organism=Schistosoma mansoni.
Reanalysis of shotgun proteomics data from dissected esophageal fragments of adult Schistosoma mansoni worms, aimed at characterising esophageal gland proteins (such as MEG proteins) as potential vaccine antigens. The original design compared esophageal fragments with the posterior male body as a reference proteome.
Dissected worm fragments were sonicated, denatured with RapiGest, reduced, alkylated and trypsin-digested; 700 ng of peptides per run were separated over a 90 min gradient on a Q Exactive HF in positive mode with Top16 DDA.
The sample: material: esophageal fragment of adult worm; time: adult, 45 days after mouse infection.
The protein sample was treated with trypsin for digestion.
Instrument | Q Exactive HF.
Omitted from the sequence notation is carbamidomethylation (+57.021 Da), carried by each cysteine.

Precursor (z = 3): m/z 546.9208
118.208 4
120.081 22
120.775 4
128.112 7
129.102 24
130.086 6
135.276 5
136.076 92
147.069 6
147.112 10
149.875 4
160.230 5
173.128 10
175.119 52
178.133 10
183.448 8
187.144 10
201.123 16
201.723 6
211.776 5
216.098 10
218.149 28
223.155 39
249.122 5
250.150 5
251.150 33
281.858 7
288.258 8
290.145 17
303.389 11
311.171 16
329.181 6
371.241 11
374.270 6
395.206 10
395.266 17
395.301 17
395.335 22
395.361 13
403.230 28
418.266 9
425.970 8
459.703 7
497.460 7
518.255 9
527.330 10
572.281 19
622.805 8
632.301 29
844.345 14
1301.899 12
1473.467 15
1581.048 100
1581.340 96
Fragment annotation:
* 136.076 = imm. Y
* 175.119 = y1
* 223.155 = a2
* 251.150 = b2
* 290.145 = y2
* 403.230 = y3
* 518.255 = y4
* 572.281 = b5
* 632.301 = y5
Best candidate: HIYTGYGNTNDLDR (confidence 0.99)
Theoretical neutral mass: 1637.7434 Da | Precursor mass error: -1.7 ppm | Protein match: Epsin 4/enthoprotin, putative (A0A3Q0KN75) | Order taken from the database: H1-I2, Y3-G5, Y6-T9